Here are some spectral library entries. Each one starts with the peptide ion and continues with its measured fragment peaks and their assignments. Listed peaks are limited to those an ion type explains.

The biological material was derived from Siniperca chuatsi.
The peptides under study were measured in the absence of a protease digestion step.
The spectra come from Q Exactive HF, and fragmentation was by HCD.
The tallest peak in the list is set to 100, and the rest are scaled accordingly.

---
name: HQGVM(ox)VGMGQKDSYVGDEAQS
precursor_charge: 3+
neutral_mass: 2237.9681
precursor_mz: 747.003
ions:
  101.071: 70  # immonium Q
  102.056: 73  # immonium E
  110.072: 68  # immonium H
  136.076: 67  # immonium Y
  216.098: 100  # y_2-H2O
  217.082: 82  # y_2-NH3
  234.109: 66  # y_2
  266.125: 68  # b_2
  272.125: 29  # int. VGD
  285.127: 21  # b_5++
  302.099: 42  # int. GDE
  373.136: 33  # int. GDEA
  422.216: 41  # b_4
  569.251: 41  # b_5
  668.318: 54  # b_6
  686.306: 25  # b_13++
  725.339: 41  # b_7
  767.840: 30  # b_14++
  817.374: 22  # b_15++
  856.376: 38  # b_8
  903.388: 52  # b_17++
  913.398: 21  # b_9
  1041.458: 40  # b_10
Reliability: 90%

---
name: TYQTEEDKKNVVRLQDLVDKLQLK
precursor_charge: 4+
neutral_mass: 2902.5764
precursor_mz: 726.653
ions:
  101.071: 16  # immonium Q
  102.055: 7  # immonium E
  129.102: 59  # y_1-H2O
  136.076: 19  # immonium Y
  147.113: 6  # y_1
  212.104: 3  # int. QT-H2O
  230.113: 4  # int. QT
  237.123: 100  # a_2
  260.197: 5  # y_2
  265.118: 17  # b_2
  292.130: 4  # int. YQ
  393.176: 3  # b_3
  501.342: 3  # y_4
  629.439: 5  # y_5
  679.755: 6  # y_17+++
  701.391: 4  # y_23++++
  722.155: 4  # precursor-H2O++++
  722.400: 4  # precursor-NH3++++
  744.464: 6  # y_6
  761.115: 4  # y_19+++
  804.126: 5  # y_20+++
  837.813: 24  # y_21+++
  880.500: 24  # y_22+++
  891.038: 6  # y_15++
  934.854: 5  # y_23+++
  955.087: 4  # y_16++
Reliability: 99%

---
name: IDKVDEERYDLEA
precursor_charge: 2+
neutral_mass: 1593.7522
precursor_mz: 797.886
ions:
  102.055: 24  # immonium E
  136.076: 15  # immonium Y
  201.087: 59  # y_2-H2O
  201.122: 34  # a_2
  219.098: 10  # y_2
  229.118: 26  # b_2
  339.203: 20  # b_3-H2O
  343.199: 20  # int. DKV
  357.214: 27  # b_3
  438.271: 21  # b_4-H2O
  456.282: 58  # b_4
  571.311: 11  # b_5
  632.295: 49  # b_10++
  683.829: 43  # y_11++
  688.834: 14  # b_11++
  741.337: 20  # y_12++
  753.355: 21  # b_12++
  766.372: 17  # y_6
  895.419: 21  # y_7
  1024.457: 31  # y_8
  1139.486: 100  # y_9
  1238.554: 67  # y_10
  1263.580: 18  # b_10
Reliability: 99%

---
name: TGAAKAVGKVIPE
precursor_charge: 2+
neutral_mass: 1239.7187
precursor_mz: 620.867
ions:
  102.055: 12  # immonium E
  130.050: 7  # y_1-H2O
  148.060: 5  # y_1
  159.077: 6  # b_2
  227.102: 12  # y_2-H2O
  230.114: 10  # b_3
  245.113: 100  # y_2
  301.152: 5  # b_4
  358.201: 4  # y_3
  433.266: 4  # b_10-H2O++
  442.273: 5  # b_10++
  498.815: 3  # b_11++
  500.279: 5  # b_6
  599.354: 7  # b_7
  865.528: 4  # b_10-H2O
  883.536: 8  # b_10
  996.623: 17  # b_11
Reliability: 99%

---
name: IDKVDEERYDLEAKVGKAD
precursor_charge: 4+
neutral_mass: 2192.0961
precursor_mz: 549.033
ions:
  102.055: 70  # immonium E
  134.045: 47  # y_1
  136.076: 55  # immonium Y
  201.123: 94  # a_2
  205.082: 30  # y_2
  229.118: 55  # b_2
  285.192: 23  # int. KVG
  309.187: 26  # y_6++
  333.176: 23  # y_3
  343.199: 34  # int. DKV
  344.703: 70  # y_7++
  356.229: 32  # int. AKVG
  390.198: 88  # y_4
  456.283: 19  # b_4
  489.267: 100  # y_5
  492.005: 20  # y_17++++
  492.257: 22  # y_17++++ isotope
  579.948: 27  # y_15+++
  612.971: 37  # y_16+++
  655.669: 63  # y_17+++
  694.009: 69  # y_18+++
  811.905: 25  # y_14++
  869.416: 75  # y_15++
  918.953: 57  # y_16++
Reliability: 99%